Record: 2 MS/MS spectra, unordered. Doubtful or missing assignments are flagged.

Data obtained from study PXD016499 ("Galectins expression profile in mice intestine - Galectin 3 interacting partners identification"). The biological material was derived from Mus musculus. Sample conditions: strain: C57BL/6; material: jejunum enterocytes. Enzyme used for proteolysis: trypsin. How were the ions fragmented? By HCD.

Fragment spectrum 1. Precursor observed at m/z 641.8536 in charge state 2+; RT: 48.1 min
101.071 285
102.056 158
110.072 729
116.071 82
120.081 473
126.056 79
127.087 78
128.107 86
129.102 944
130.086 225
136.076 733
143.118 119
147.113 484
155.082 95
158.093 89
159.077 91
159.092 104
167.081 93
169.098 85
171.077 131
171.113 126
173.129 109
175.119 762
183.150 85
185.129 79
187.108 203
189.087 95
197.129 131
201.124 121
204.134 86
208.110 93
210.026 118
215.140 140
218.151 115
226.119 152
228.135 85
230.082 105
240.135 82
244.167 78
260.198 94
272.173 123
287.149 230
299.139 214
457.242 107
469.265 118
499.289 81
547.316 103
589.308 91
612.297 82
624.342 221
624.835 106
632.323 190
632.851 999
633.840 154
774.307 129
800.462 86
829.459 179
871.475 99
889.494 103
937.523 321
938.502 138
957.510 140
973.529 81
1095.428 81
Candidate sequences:
1. [Acetyl]-FRHENVIGIR: favoured
Peak identities: 102.056 [imm(E)] | 110.072 [imm(H)] | 120.081 [imm(F)] | 158.093 [y(1)-NH3] | 175.119 [y(1)] | 469.265 [y(8)(2+)] | 547.316 [y(9)(2+)] | 632.851 [p-H2O(2+)] | 800.462 [y(7)] | 937.523 [y(8)]

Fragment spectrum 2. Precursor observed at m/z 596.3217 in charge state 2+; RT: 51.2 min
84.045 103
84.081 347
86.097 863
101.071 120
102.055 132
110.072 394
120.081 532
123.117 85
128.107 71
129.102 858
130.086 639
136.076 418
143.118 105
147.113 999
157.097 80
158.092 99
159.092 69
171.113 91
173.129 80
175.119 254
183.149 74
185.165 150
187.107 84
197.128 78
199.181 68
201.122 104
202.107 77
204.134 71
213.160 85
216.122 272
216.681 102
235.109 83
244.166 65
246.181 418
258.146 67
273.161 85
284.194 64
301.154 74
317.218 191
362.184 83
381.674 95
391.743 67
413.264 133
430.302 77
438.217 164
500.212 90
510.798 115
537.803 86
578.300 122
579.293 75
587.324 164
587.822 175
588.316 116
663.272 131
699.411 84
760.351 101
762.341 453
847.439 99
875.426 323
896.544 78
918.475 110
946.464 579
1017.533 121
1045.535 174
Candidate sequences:
1. [Acetyl]-ERGDYVLAVK: outside chance
Peak identities: 84.045 [imm(E-H2O)] | 84.081 [imm(K-NH3)] | 86.097 [imm(L/I)] | 102.055 [imm(E)] | 129.102 [y(1)-H2O] | 130.086 [y(1)-NH3] | 136.076 [imm(Y)] | 143.118 [int AV-CO] | 147.113 [y(1)] | 171.113 [int AV] | 185.165 [int VL-CO] | 213.160 [int VL] | 246.181 [y(2)] | 317.218 [y(3)] | 381.674 [b(6)(2+)] | 430.302 [y(4)] | 438.217 [b(7)(2+)] | 500.212 [b(4)] | 510.798 [y(9)(2+)] | 663.272 [b(5)] | 762.341 [b(6)] | 875.426 [b(7)] | 946.464 [b(8)] | 1017.533 [a(9)] | 1045.535 [b(9)]